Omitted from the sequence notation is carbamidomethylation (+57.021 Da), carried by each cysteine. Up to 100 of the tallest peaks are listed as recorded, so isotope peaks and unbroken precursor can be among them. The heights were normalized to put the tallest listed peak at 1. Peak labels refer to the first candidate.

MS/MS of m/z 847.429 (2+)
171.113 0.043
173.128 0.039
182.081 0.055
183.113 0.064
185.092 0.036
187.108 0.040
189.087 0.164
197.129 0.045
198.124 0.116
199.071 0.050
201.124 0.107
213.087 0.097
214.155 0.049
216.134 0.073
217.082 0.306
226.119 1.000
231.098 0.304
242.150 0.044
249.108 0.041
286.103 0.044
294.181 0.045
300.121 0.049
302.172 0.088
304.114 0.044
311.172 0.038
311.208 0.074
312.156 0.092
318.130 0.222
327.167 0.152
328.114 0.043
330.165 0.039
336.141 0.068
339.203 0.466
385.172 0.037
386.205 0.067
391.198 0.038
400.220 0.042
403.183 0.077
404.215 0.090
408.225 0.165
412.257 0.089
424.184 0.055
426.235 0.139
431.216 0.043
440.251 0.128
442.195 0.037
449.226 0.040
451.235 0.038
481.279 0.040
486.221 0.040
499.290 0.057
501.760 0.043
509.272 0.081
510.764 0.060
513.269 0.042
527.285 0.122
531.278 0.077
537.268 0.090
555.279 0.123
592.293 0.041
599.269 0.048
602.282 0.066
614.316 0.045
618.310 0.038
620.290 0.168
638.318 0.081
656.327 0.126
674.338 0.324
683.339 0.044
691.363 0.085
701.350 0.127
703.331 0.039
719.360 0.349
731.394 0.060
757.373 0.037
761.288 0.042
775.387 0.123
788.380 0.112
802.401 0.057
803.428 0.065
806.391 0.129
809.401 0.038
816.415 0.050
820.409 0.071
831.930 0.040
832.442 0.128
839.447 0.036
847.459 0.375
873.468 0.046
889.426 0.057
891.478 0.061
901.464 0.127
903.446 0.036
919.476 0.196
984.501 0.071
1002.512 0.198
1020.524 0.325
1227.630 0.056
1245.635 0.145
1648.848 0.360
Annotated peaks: y2 = 249.108, y3 = 336.141, y4 = 449.226, y6 = 674.338, y7 = 775.387, b2 = 189.087, b4 = 404.215, b6 = 620.290, b7 = 719.360, b8 = 806.391, b9 = 919.476, b10 = 1020.524, b10^2 = 510.764, b12 = 1245.635, y2-H2O = 231.098, y3-H2O = 318.130, y4-H2O = 431.216, y6-H2O = 656.327, y7-H2O = 757.373, b4-H2O = 386.205, b6-H2O = 602.282, b7-H2O = 701.350, b8-H2O = 788.380, b9-H2O = 901.464, b9-H2O^2 = 451.235, b10-H2O = 1002.512, b10-H2O^2 = 501.760, b12-H2O = 1227.630, b12-H2O^2 = 614.316, a6 = 592.293, a7 = 691.363, a9 = 891.478, internal-SSE-H2O = 286.103, internal-SIT = 302.172, internal-SSE = 304.114, internal-ISE-H2O = 312.156, internal-TPQ = 327.167, internal-ISE = 330.165, internal-PQI = 339.203, internal-SSEV = 403.183, internal-PQIS = 426.235, internal-ITPQ = 440.251, internal-PQISE = 555.279
Plausible peptides:
1. TSKSSEVSITPQISET 0.99
Modified residues: none; Chemical formula: C70H120N18O30; Intensity explained: 51%; Precursor neutral mass: 1692.843 Da

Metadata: Taxon: Caenorhabditis elegans. Recorded for this sample: strain: syp-4::ha(ie29); gfp::cosa-1(meIs8); genotype: HA-tagged SYP-4, GFP-tagged COSA-1; material: meiotic nuclei from germline; time: young adult (48 hours after L1); medium: peptone-enriched nematode growth medium with E. coli OP50; treatment: bait: anti-HA antibody (SYP-4::HA); extract: anti-HA immunoprecipitation, in-gel digestion. The protein sample was treated with chymotrypsin for digestion.